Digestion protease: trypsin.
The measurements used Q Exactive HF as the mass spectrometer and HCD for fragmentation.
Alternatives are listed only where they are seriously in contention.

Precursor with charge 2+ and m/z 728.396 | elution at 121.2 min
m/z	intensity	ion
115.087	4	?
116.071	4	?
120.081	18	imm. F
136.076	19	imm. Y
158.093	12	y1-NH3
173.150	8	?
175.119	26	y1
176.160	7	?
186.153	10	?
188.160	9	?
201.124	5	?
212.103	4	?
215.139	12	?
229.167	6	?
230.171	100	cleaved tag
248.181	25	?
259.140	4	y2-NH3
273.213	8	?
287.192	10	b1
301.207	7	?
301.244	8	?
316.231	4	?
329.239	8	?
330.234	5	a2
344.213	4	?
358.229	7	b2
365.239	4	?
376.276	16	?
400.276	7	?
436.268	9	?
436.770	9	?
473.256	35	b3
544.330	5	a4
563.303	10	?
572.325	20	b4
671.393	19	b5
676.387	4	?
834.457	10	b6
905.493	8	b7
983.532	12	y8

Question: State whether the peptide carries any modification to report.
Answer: Yes. What should be reported: a TMT 6/10/11-plex tag on the N-terminus.

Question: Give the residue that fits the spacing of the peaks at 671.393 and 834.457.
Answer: Observed 163.064, residue mass 163.063, matched to tyrosine (Y).

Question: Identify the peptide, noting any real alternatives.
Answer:
#1 [+229.1629]-GADVVYAFQTR (99%)

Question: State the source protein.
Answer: Inorganic pyrophosphatase (EMIHUDRAFT_467682, R1DFS5), residues 577 to 587; the same sequence is also encoded elsewhere (other genes: 2).